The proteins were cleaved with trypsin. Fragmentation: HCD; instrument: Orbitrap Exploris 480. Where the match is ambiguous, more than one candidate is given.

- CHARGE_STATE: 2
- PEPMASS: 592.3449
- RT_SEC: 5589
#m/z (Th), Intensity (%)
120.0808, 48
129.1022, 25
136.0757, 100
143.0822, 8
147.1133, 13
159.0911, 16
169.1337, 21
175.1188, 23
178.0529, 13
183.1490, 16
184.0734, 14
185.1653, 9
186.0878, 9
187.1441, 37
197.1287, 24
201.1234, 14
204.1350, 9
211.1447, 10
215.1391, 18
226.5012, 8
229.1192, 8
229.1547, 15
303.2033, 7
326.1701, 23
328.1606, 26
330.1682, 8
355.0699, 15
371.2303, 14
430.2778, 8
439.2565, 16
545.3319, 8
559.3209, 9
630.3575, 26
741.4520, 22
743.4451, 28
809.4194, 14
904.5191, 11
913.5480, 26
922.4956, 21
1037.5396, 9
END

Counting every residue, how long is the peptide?
It has 11 residues.

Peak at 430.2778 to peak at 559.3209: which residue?
Delta = 129.0431; match: glutamate (E) (residue mass 129.0426).

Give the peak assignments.
y1 +R = 175.1188 | y4 +AAL = 430.2778 | y5 +E = 559.3209 | y6 +A = 630.3575 | y7 +L = 743.4451 | y9 +GL = 913.5480 | b1 +(carb)-V = 143.0822 | b3 +QG = 328.1606

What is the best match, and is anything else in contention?
(carb)-VQGLLAEAALR, 90%

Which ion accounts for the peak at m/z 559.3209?
For m/z 559.3209, the assignment is y5: the last 5 residues (EAALR), charge 1+.